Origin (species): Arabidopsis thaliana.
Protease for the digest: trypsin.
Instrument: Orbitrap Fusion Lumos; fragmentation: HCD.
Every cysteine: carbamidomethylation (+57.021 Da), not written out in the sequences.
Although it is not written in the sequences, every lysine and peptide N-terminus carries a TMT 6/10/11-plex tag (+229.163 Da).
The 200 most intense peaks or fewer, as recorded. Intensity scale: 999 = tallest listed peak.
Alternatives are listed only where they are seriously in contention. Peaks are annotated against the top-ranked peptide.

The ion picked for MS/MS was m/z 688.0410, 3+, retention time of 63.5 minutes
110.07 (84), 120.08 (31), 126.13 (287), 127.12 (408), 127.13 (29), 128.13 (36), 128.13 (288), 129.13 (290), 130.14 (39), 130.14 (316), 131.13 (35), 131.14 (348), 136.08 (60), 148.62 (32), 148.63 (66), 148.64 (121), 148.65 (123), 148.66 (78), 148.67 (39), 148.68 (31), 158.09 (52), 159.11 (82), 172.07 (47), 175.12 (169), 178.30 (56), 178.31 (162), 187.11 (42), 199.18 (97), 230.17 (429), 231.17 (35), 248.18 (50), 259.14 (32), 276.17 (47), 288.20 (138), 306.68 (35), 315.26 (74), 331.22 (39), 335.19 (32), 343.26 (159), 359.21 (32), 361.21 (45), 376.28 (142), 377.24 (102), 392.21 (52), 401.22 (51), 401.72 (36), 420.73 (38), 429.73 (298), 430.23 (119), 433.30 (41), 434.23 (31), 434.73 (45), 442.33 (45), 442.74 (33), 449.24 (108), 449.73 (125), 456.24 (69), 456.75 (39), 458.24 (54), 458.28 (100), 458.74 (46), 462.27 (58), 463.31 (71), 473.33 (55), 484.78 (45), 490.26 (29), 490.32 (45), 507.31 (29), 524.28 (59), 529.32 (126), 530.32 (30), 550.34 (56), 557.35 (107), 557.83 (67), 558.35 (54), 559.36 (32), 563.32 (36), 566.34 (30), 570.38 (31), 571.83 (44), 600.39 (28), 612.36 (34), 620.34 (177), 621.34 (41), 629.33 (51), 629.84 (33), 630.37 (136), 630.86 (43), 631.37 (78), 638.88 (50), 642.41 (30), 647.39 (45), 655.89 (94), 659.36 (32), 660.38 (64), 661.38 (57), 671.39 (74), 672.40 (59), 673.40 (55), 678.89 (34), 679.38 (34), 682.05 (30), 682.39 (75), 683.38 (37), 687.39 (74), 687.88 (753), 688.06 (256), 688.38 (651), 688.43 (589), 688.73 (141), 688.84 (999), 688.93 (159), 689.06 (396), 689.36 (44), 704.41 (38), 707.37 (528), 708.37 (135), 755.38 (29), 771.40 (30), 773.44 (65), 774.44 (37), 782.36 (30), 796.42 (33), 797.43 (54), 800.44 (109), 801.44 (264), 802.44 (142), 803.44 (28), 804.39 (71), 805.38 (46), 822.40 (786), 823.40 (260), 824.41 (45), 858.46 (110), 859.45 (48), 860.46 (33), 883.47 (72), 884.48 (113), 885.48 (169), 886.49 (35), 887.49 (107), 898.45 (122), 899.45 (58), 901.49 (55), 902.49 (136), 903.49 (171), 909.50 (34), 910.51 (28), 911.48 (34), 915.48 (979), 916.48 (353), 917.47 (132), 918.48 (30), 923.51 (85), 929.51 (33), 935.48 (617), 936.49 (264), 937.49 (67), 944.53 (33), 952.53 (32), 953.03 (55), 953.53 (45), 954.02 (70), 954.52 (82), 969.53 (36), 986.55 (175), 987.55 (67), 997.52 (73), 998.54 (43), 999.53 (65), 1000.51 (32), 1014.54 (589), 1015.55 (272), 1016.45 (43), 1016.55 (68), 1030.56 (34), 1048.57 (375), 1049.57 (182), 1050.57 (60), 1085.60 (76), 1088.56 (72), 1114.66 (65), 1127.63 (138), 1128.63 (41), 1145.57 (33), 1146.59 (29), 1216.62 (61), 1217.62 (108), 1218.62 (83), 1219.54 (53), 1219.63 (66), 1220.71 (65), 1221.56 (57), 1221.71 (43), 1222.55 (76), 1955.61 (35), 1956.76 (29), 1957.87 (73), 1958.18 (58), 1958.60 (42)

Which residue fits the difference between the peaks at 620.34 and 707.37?
Between the peaks lies a gap of 87.03, matching serine (S), for which the residue mass is 87.03.

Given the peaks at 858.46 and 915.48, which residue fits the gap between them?
The gap amounts to 57.02; the matching residue is glycine (G) at residue mass 57.02.

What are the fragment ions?
175.12 -> y(1) | 276.17 -> y(2) | 462.27 -> y(4) | 563.32 -> y(5) | 620.34 -> y(6) | 707.37 -> y(7) | 822.40 -> y(8) | 935.48 -> y(9) | 1048.57 -> y(10) | 343.26 -> b(1) | 458.28 -> b(2) | 529.32 -> b(3) | 630.37 -> b(4) | 801.44 -> b(6) | 858.46 -> b(7) | 915.48 -> b(8) | 1014.54 -> b(9) | 1127.63 -> b(10) | 158.09 -> y(1)-NH3 | 259.14 -> y(2)-NH3 | 804.39 -> y(8)-H2O | 1030.56 -> y(10)-H2O | 612.36 -> b(4)-H2O | 898.45 -> b(8)-NH3 | 997.52 -> b(9)-NH3 | 315.26 -> a(1) | 773.44 -> a(6) | 887.49 -> a(8) | 986.55 -> a(9) | 159.11 -> int(SV-CO) | 172.07 -> int(GN) | 187.11 -> int(SV) | 230.17 -> cleaved tag | 126.13 -> reporter | 127.12 -> reporter | 127.13 -> reporter | 128.13 -> reporter | 128.13 -> reporter | 129.13 -> reporter | 130.14 -> reporter | 130.14 -> reporter | 131.13 -> reporter | 131.14 -> reporter | 231.17 -> cleaved tag+i | 530.32 -> b(3)+i | 621.34 -> y(6)+i | 631.37 -> b(4)+i | 708.37 -> y(7)+i | 774.44 -> a(6)+i | 802.44 -> b(6)+i | 803.44 -> b(6)+2i | 823.40 -> y(8)+i | 824.41 -> y(8)+2i | 859.45 -> b(7)+i | 860.46 -> b(7)+2i | 899.45 -> b(8)-NH3+i | 916.48 -> b(8)+i | 936.49 -> y(9)+i | 937.49 -> y(9)+2i | 987.55 -> a(9)+i | 1015.55 -> b(9)+i | 1016.55 -> b(9)+2i | 1049.57 -> y(10)+i | 1050.57 -> y(10)+2i | 1128.63 -> b(10)+i

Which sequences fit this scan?
LDATGNGGVIIDSGTSVTR - confident